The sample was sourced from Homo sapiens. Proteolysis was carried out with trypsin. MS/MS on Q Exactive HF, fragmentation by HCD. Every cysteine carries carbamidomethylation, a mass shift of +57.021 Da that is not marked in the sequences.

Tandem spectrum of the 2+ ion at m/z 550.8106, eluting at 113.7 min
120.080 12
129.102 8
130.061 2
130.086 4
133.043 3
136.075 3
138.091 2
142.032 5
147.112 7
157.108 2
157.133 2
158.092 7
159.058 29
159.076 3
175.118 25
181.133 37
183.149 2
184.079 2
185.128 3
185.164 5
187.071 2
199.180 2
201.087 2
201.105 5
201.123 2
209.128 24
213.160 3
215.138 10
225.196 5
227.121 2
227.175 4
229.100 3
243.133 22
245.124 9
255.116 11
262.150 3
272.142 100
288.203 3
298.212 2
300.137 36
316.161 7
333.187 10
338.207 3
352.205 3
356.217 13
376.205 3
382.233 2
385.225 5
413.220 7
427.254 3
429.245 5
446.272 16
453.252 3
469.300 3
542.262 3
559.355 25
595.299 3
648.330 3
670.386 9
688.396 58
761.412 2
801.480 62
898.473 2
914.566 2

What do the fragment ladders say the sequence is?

The precursor has m/z 550.8106 and charge 2+, which gives a neutral mass of 1099.607 Da.

y ladder, read from the C-terminal end, beginning with water plus a proton (19.018):
y1 175.118: +156.100 = R
y2 262.150: +87.032 = S
y3 333.187: +71.037 = A
y4 446.272: +113.085 = L/I
y5 559.355: +113.083 = L/I
y6 688.396: +129.041 = E
y7 801.480: +113.084 = L/I
y8 914.566: +113.086 = L/I
Last y -> MH+ (whole peptide): 186.05 = maybe A + D, or E + G; order not shown

The b ions, taken from the N-terminus, build up from a proton (1.007):
b? 300.137: +299.130 = a gap, left open
b? 413.220: +113.083 = L/I
b? 542.262: +129.042 = E

Combined: <186.05>LLELLASR. These steps give only the mass of each gap. I and L are not distinguished.

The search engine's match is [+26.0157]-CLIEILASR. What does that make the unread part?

186.05: [+26.0157]-C[+57.0215], 186.046 by calculation
Calculated mass 1099.606 Da; observed 1099.607 Da.

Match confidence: 0.90
Annotated peaks: a2 = 272.14 | y7 = 801.48 | y6 = 688.40 | b2 = 300.14 | a1 = 159.06 | y1 = 175.12 | y5 = 559.36 | internal IE = 243.13 | y4 = 446.27 | internal LIE = 356.22 | y3 = 333.19 | internal IE-CO = 215.14 | y6-H2O = 670.39 | y2-NH3 = 245.12 | b3 = 413.22 | y3-NH3 = 316.16 | y1-NH3 = 158.09 | y4-NH3 = 429.25 | a3 = 385.23 | internal LI = 227.18 | b4 = 542.26 | internal AS = 159.08 | y2 = 262.15 | imm(C(cam)) = 133.04 | internal LA = 185.13 | internal LIE-H2O = 338.21 | internal EILA = 427.25 | internal LIEI = 469.30 | y1-H2O = 157.11 | internal LI-CO = 199.18 | y8 = 914.57 | internal ILA = 298.21 | internal LA-CO = 157.13